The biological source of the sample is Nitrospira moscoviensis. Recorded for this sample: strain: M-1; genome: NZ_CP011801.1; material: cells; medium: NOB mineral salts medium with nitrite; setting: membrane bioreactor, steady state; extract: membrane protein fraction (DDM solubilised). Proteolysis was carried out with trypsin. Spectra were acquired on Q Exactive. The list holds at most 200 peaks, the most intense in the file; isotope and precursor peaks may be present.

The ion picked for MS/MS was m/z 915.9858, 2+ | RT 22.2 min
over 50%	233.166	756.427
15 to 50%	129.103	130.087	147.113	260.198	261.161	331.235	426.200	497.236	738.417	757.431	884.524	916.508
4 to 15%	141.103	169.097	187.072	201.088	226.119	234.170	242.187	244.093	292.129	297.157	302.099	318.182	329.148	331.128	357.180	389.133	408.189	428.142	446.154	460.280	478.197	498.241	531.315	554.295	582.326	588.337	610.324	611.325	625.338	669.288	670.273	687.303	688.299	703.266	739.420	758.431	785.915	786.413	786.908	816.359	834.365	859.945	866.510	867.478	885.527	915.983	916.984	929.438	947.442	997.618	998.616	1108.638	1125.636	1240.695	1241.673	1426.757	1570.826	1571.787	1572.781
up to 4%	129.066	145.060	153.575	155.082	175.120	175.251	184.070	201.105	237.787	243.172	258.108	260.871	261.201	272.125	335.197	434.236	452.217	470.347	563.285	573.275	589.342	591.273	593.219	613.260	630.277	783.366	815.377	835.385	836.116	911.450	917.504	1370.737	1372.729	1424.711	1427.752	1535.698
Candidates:
1. LFGSGEDQLKPAGAEALK (near certain, 99%)
Formula: C81H131N21O27; Calculated mass: 1829.9523 Da; Share of listed intensity explained: 76%; Cleavages seen: 13 of 17; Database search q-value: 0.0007; Taxon: Nitrospira moscoviensis; Neutral mass: 1829.957 Da; Order taken from the database: L1-F2, G5-E6, D7-Q8, P11-A12
Ion assignments: 147.113 is y1 | 260.198 is y2 | 331.235 is y3 | 460.280 is y4 | 531.315 is y5 | 588.337 is y6 | 756.427 is y8 | 884.524 is y9 | 1240.695 is y12 | 1426.757 is y14 | 1570.826 is y16 | 785.915 is y16²⁺ | 261.161 is b2 | 318.182 is b3 | 591.273 is b6 | 834.365 is b8 | 947.442 is b9 | 1571.787 is b16 | 129.103 is y1-H2O | 130.087 is y1-NH3 | 242.187 is y2-H2O | 243.172 is y2-NH3 | 738.417 is y8-H2O | 866.510 is y9-H2O | 1108.638 is y11-NH3 | 816.359 is b8-H2O | 929.438 is b9-H2O | 233.166 is a2 | 563.285 is a6 | 915.983 is prec²⁺ | 129.066 is int AG | 141.103 is int PA-CO | 145.060 is int GS | 169.097 is int PA | 187.072 is int GE | 201.088 is int AE | 226.119 is int PAG | 244.093 is int DQ | 258.108 is int GAE | 272.125 is int AEA | 292.129 is int FGS | 297.157 is int PAGA | 302.099 is int GED | 329.148 is int AGAE | 331.128 is int GSGE | 357.180 is int DQL | 389.133 is int SGED | 426.200 is int PAGAE | 497.236 is int PAGAEA | 234.170 is a2 iso1 | 261.201 is y2 iso1 | 498.241 is int PAGAEA iso1 | 589.342 is y6 iso1 | 739.420 is y8-H2O iso1 | 757.431 is y8 iso1 | 758.431 is y8 iso2 | 786.413 is y16²⁺ iso1 | 786.908 is y16²⁺ iso2 | 885.527 is y9 iso1 | 1427.752 is y14 iso1 | 1572.781 is b16 iso1